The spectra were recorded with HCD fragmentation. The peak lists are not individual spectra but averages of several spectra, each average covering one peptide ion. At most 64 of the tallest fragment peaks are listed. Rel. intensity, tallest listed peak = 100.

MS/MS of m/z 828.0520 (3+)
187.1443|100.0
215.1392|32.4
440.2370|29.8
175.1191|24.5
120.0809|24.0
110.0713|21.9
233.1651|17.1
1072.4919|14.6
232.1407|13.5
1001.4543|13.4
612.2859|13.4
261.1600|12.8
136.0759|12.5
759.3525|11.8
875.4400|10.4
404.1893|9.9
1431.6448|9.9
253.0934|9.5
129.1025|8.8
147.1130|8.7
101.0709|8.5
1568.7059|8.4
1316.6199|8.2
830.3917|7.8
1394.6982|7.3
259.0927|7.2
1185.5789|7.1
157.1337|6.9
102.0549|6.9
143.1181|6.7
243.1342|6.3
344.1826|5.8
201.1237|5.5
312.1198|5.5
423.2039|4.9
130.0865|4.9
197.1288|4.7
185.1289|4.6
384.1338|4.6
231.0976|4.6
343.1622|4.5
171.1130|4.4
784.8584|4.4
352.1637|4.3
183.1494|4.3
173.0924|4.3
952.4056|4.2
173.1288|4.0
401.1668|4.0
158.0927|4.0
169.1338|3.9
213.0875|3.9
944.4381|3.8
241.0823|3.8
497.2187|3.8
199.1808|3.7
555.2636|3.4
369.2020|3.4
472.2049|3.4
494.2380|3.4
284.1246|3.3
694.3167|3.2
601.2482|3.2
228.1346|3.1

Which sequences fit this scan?
1) TLEEAEAAVHDMLAGNAFGDAGHR, probability 99%

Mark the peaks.
a(2)+ (187.14) | b(2)+ (215.14) | y(4)+ (440.24) | y(1)+ (175.12) | immonium F (120.08) | immonium H (110.07) | y(11)+ (1072.49) | y(10)+ (1001.45) | y(6)+ (612.29) | y(7)+ (759.35) | y(14)+ (1431.64) | HD internal (253.09) | y(15)+ (1568.71) | y(13)+ (1316.62) | y(8)+ (830.39) | EE internal (259.09) | y(12)+ (1185.58) | LA-CO internal (157.13) | immonium E (102.05) | AV-CO internal (143.12) | LE internal (243.13) | b(3)+ (344.18) | AVHD internal (423.20) | b(2)-H2O+ (197.13) | LA internal (185.13) | HDM internal (384.13) | EE-CO internal (231.10) | AEAA internal (343.16) | AV internal (171.11) | y(15)++ (784.86) | VHD internal (352.16) | EAEA internal (401.17) | y(1)-NH3+ (158.09) | y(9)+ (944.44) | EE-H2O internal (241.08) | HDML internal (497.22) | y(5)+ (555.26) | y(3)+ (369.20)

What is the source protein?
Phosphoribosylamine--glycine ligase (purD, P15640), residues 160 to 183.

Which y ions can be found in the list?
y1, y3, y4, y5, y6, y7, y8, y9, y10, y11, y12, y13, y14 and y15.